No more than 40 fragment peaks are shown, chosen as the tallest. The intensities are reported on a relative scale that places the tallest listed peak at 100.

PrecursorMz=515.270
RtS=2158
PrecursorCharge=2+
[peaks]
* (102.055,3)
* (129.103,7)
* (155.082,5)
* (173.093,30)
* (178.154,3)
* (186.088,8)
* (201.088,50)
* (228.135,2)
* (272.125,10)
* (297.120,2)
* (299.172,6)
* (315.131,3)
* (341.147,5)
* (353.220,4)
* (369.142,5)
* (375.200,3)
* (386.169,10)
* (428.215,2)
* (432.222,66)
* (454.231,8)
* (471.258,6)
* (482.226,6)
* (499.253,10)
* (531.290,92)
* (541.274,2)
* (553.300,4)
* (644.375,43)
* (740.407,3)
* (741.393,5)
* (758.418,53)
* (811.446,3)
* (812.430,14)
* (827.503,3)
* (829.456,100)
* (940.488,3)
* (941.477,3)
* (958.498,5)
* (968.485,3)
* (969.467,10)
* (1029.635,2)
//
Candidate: AEANLVGREA
Reliability: confident, 99%
Modified residues: none
Elemental formula: C42H72N14O16
Share of listed intensity explained: 91%
Backbone bonds with an ion: 9 of 9
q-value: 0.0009
Species: Homo sapiens
Neutral mass: 1028.525 Da
Matched peaks:
mz,ion
829.456,y8
531.290,y5
432.222,y4
758.418,y7
201.088,b2
644.375,y6
173.093,a2
812.430,y8-NH3
272.125,b3
499.253,b5
386.169,b4
186.088,internal AN
471.258,a5
482.226,b5-NH3
299.172,internal ANL
369.142,b4-NH3
958.498,y9
741.393,y7-NH3
941.477,y9-NH3
315.131,internal EAN
940.488,b9
811.446,b8
102.055,E immonium
740.407,y7-H2O
375.200,y3
428.215,internal EANL
228.135,internal NL
297.120,internal EAN-H2O

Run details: Origin (species): Homo sapiens. Conditions of this sample: strain: HCT116; material: colon cancer cells. The peptides were analyzed without enzymatic digestion. The experiment used Orbitrap Fusion Lumos as its mass spectrometer.